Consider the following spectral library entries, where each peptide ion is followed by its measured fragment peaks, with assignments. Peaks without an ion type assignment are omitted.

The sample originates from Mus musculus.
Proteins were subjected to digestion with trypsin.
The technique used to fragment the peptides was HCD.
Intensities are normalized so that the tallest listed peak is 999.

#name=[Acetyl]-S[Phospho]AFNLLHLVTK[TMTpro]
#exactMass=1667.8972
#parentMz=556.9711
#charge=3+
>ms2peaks
110.071=624 imm H
120.080=433 imm F
183.076=999 b2-H3PO4
305.213=110 whole tag
364.234=198 int LLH
375.202=186 int FNL
404.210=159 b7-H3PO4²⁺
444.188=323 b4-H3PO4
451.294=137 y5²⁺
451.319=346 y1
478.276=121 int NLLH
552.366=779 y2
651.435=562 y3
764.518=309 y4
//
Assignment confidence: 99%

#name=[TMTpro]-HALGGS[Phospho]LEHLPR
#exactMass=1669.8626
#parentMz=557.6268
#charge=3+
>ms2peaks
110.071=186 imm H
158.092=51 y1-NH3
175.119=250 y1
221.640=936 b1²⁺
249.098=32 int EH-H2O
251.150=52 int HL
255.145=86 y2-NH3
257.158=349 b2²⁺
261.660=118 y4²⁺
267.108=35 int EH
272.171=360 y2
305.214=122 whole tag
313.700=72 b3²⁺
342.211=83 b4²⁺
374.214=73 y6-NH3²⁺
380.192=34 int LEH
385.255=205 y3
405.232=266 b6-H3PO4²⁺
414.277=137 a1
417.234=73 y7-H3PO4²⁺
442.272=720 b1
445.745=77 y8-H3PO4²⁺
474.255=113 y9-H3PO4²⁺
485.314=82 a2
513.309=560 b2
522.313=389 y4
524.967=264 prec-H3PO4³⁺
526.294=32 b8-H3PO4²⁺
530.796=34 y10-H3PO4²⁺
594.824=83 b9-H3PO4²⁺
598.399=29 a3
626.392=85 b3
633.344=44 y5-H2O
651.356=231 y5
683.414=50 b4
740.432=36 b5
764.438=72 y6
809.454=44 b6-H3PO4
833.460=81 y7-H3PO4
890.481=167 y8-H3PO4
947.502=999 y9-H3PO4
1051.581=109 b8-H3PO4
1060.585=269 y10-H3PO4
1131.622=228 y11-H3PO4
//
Assignment confidence: 99%